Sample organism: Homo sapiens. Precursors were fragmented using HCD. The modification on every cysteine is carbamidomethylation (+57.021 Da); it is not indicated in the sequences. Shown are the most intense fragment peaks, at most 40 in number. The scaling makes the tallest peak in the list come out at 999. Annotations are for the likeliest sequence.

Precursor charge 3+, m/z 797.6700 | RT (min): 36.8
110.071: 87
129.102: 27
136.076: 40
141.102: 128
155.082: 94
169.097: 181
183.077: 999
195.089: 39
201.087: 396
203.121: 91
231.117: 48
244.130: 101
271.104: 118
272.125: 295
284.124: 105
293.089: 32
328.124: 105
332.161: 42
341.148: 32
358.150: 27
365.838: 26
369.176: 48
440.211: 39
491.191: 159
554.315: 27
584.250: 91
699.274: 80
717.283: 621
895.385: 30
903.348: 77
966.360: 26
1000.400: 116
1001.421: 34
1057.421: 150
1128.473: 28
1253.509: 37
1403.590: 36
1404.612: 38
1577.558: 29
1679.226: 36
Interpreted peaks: 271.104 [y(2)+ +HD] | 328.124 [y(3)+ +G] | 491.191 [y(4)+ +Y] | 717.283 [y(6)+ +PE] | 903.348 [y(8)+ +GE] | 1000.400 [y(9)+ +P] | 1057.421 [y(10)+ +G] | 201.087 [b(2)+ +[Acetyl]-SA] | 272.125 [b(3)+ +A] | 369.176 [b(4)+ +P] | 440.211 [b(5)+ +A] | 699.274 [y(6)-H2O+] | 183.077 [b(2)-H2O+] | 244.130 [a(3)+] | 141.102 [int AP-CO] | 155.082 [int GP] | 169.097 [int AP] | 195.089 [int GH] | 284.124 [int PGE] | 332.161 [int PAY] | 341.148 [int GPGE] | 358.150 [int YGH] | 584.250 [int PEYGH] | 110.071 [Imm-H] | 136.076 [Imm-Y]
Possible sequences: {"[Acetyl]-SAAPAYSEDKGGSAGPGEPEYGHD": "high, 99%"}
Formula: C101H143N27O41 | Calculated mass: 2389.9935 Da | Precursor mass error: -2.2 ppm | Matched intensity: 88% | Cleavages seen: 11 of 23 | Organism: Homo sapiens